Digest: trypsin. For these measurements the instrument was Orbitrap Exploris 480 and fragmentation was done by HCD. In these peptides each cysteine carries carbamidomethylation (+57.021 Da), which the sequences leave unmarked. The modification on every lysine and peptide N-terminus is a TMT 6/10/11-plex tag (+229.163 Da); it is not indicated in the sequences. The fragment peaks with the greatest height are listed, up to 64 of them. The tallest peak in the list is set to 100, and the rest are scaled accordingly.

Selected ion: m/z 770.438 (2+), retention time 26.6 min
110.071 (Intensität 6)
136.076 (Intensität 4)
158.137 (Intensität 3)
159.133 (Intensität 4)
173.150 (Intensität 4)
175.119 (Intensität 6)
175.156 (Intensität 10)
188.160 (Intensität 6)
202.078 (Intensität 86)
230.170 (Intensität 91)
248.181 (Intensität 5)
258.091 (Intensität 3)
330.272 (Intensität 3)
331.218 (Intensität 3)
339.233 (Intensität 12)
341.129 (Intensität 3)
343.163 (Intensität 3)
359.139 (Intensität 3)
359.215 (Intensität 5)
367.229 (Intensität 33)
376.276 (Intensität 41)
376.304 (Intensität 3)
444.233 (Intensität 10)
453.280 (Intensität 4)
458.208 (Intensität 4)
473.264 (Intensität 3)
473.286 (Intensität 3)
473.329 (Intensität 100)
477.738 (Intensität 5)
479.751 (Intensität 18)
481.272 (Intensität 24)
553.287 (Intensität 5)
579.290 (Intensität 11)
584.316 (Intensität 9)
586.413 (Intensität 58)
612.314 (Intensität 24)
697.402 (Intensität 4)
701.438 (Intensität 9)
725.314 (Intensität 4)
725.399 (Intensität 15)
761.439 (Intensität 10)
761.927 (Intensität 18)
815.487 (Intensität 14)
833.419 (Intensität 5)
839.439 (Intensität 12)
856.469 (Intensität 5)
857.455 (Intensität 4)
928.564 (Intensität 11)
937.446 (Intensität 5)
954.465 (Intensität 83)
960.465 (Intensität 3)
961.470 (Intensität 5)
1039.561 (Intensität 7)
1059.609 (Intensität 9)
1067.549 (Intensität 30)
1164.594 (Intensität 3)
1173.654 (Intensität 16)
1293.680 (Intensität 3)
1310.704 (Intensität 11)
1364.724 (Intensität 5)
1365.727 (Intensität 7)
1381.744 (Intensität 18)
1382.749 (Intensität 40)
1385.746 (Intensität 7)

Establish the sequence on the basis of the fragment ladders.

The 2+ precursor ion, m/z 770.438, has neutral mass 1538.861 Da.

y-ion ladder, read starting at the C-terminus, from H2O plus a proton (19.018):
y1 376.276: +357.258 = K(+229.16)
y2 473.329: +97.053 = P
y3 586.413: +113.084 = L/I
y4 701.438: +115.025 = D
y5 815.487: +114.049 = N
y6 928.564: +113.077 = L/I
y7 1059.609: +131.045 = M
y8 1173.654: +114.045 = N
The whole peptide (MH+) lies 366.21 above the last y ion, matching H with the terminal +229.16

b series, reading in from the N-terminus, initial value a proton (1.007):
b1 367.229: +366.222 = H with the terminal +229.16
b2 481.272: +114.043 = N
b3 612.314: +131.042 = M
b4 725.399: +113.085 = L/I
b5 839.439: +114.040 = N
b6 954.465: +115.026 = D
b7 1067.549: +113.084 = L/I
b8 1164.594: +97.045 = P
Final b -> MH+ less water: 357.26 = K(+229.16)

The spectrum matches HNMLNDLPK, whose calculated mass is 1538.864 Da. The steps do not tell L from I, so the letters chosen there are not shown by the ladders.

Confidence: very high
Labelled peaks:
110.071,H immonium
230.170,intact tag
339.233,a1
343.163,int LND
367.229,b1
376.276,y1
453.280,a2
473.329,y2
477.738,b6 2+
481.272,b2
584.316,a3
586.413,y3
612.314,b3
697.402,a4
701.438,y4
725.399,b4
761.439,p-H2O 2+
761.927,p-NH3 2+
815.487,y5
839.439,b5
928.564,y6
937.446,b6-NH3
954.465,b6
1039.561,a7
1059.609,y7
1067.549,b7
1164.594,b8
1173.654,y8